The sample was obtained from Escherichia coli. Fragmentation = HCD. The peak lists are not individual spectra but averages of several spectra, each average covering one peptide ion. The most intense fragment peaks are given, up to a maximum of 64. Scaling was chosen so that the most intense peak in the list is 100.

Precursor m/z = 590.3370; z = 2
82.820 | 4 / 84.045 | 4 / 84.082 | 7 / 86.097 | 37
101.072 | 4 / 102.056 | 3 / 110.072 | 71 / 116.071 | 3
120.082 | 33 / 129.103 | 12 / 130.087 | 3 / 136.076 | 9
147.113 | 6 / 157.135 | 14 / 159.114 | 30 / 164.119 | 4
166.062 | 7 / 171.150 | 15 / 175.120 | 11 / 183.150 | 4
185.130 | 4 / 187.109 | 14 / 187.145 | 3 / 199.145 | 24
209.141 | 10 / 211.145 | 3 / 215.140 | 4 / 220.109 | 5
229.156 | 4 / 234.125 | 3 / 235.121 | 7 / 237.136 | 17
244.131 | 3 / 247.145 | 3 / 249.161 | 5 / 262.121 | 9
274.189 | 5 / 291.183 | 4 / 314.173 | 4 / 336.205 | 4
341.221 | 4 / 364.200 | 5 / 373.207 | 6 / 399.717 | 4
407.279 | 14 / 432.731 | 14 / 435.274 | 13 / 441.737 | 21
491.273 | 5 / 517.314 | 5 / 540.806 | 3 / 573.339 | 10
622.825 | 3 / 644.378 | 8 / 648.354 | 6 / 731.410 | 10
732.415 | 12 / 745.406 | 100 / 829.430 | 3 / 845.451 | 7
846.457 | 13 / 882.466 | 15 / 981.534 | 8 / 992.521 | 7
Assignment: VVVHPMTALGR
ID confidence: 0.99
Theoretical neutral mass: 1178.6594 Da; Cleavages seen: 7 of 10; From protein: Uncharacterized protein YibL (yibL, P0ADK8); Residues: 95-105; Species: Escherichia coli
Identified fragments:
immonium L/I 86.097
immonium H 110.072
internal AL-CO 157.135
a2 171.150
y1 175.120
internal AL 185.130
b2 199.145
internal VH-CO 209.141
internal HP 235.121
internal VH 237.136
internal VVH 336.205
y7-H2O++ 364.200
y7++ 373.207
a4 407.279
y8-H2O++ 432.731
b4 435.274
y8++ 441.737
y9++ 491.273
y5 517.314
y10++ 540.806
y6 648.354
y7 745.406
y8 882.466
y9 981.534